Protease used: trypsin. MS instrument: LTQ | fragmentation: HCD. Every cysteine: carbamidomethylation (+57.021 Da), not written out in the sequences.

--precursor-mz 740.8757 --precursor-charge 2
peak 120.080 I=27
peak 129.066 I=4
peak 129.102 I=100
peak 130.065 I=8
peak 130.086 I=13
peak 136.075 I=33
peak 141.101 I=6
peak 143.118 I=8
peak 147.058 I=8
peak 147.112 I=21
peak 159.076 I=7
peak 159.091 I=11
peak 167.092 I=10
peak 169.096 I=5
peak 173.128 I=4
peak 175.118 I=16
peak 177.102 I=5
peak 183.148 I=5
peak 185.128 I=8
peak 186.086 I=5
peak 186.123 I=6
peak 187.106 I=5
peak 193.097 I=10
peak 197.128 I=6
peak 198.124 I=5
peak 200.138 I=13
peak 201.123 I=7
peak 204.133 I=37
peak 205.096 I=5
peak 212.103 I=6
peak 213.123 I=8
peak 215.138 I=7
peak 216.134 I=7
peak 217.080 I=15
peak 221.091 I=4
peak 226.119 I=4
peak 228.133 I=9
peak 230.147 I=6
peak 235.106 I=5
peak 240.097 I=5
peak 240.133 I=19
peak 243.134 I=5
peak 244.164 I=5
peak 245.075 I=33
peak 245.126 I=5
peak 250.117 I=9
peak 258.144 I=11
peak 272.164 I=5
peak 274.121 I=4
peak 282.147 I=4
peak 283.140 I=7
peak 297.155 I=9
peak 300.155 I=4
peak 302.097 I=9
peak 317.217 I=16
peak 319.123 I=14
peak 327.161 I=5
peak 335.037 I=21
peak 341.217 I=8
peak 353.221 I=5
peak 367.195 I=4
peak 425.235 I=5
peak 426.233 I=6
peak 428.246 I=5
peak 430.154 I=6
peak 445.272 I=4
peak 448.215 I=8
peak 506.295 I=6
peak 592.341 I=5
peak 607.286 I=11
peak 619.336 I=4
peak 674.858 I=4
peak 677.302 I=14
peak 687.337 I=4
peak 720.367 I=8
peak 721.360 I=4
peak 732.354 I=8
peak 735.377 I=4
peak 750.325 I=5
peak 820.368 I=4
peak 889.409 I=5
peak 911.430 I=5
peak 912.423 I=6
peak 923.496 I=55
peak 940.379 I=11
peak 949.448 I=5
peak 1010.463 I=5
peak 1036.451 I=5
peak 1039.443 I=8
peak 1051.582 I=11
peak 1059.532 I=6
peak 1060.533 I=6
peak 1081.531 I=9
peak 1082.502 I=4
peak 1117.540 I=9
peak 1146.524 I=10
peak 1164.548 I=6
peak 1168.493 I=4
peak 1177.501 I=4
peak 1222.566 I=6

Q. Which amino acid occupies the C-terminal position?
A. Lysine, i.e. K.

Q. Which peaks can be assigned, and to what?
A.
| m/z | ion |
|---|---|
| 147.11 | y1 +K |
| 204.13 | y2 +G |
| 317.22 | y3 +I |
| 445.27 | y4 +Q |
| 592.34 | y5 +F |
| 923.50 | y8 +PFS |
| 1051.58 | y9 +K |
| 245.08 | b2 +DE |
| 302.10 | b3 +G |
| 430.15 | b4 +Q |
| 889.41 | b8 |
| 129.10 | y1-H2O |
| 130.09 | y1-NH3 |
| 186.12 | y2-H2O |
| 187.11 | y2-NH3 |
| 428.25 | y4-NH3 |
| 1146.52 | b10-H2O |
| 217.08 | a2 |
| 732.35 | prec-NH3^2+ |
| 607.29 | internal PFSFQ |
| 720.37 | internal PFSFQI |
| 120.08 | Imm-F |

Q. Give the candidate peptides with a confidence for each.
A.
1. DEGQKPFSFQIGK, probability 99%

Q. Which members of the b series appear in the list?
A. b2, b3, b4 and b8.

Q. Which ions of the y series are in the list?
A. y1, y2, y3, y4, y5, y8 and y9.